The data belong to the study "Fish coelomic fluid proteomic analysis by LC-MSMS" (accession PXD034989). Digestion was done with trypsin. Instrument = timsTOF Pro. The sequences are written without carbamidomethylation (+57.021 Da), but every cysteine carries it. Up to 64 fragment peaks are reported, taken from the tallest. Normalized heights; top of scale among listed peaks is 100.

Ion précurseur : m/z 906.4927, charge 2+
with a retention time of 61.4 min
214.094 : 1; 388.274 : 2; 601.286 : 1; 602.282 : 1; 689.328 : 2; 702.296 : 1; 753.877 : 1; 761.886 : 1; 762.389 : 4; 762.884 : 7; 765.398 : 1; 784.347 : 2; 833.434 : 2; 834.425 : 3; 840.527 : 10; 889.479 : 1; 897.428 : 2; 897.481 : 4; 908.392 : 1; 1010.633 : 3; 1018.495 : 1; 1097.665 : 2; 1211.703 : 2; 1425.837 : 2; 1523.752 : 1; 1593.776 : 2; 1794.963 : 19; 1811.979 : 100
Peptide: QEETLNSGIPIKDLVR
How sure: highly likely, 90%
Theoretical neutral mass: 1810.9789 Da; Mass error: -4.4 ppm; Share of listed intensity explained: 70%; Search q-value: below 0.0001; Protein: Complement C3-like (LOC116042833, A0A8C9WYS2); Position in protein: 951-966
Annotation:
601.29 b5
784.35 b7-18
840.53 y7
897.48 precursor-18^2
1010.63 y9
1097.67 y10
1211.70 y11
1425.84 y13
1811.98 precursor